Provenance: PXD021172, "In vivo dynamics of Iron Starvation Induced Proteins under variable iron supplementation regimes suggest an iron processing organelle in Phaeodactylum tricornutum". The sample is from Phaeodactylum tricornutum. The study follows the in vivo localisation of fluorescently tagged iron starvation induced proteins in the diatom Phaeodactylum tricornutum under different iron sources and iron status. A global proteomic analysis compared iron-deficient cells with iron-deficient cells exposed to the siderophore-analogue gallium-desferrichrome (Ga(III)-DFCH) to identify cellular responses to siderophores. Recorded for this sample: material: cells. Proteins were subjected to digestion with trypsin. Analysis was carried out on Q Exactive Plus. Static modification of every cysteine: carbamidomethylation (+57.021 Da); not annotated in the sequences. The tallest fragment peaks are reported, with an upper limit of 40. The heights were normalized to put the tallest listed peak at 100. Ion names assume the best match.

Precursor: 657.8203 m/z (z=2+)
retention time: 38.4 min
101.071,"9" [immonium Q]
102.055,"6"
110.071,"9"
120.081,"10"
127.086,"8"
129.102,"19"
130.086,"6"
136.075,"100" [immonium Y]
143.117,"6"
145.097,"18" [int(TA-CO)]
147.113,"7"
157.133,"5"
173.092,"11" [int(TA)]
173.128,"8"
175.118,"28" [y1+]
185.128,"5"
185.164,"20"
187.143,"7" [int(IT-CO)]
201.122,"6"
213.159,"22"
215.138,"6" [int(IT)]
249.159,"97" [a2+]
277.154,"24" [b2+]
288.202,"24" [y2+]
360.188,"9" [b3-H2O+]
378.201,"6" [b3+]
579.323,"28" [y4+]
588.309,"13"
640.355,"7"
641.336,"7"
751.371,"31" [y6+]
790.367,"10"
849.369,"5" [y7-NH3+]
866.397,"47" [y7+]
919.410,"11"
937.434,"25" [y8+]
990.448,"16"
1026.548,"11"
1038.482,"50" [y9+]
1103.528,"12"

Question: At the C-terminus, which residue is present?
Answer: R, that is, arginine.

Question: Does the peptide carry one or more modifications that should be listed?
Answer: Yes; deamidation on N5.

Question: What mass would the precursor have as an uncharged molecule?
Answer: Subtract 1.00728 from the m/z and multiply the result by 2: 1313.626 Da.

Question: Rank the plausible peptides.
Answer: YITAN[Deamidated]GDYQLR
Estimated confidence: high

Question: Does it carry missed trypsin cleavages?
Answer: Zero missed sites.

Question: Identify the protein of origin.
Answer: MHD domain-containing protein (PTTT1_LOCUS54290, A0A8J9SJC4), residues 364 to 374.

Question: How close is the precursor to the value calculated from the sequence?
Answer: Theoretical m/z = 657.8199, thus error = +0.7 ppm.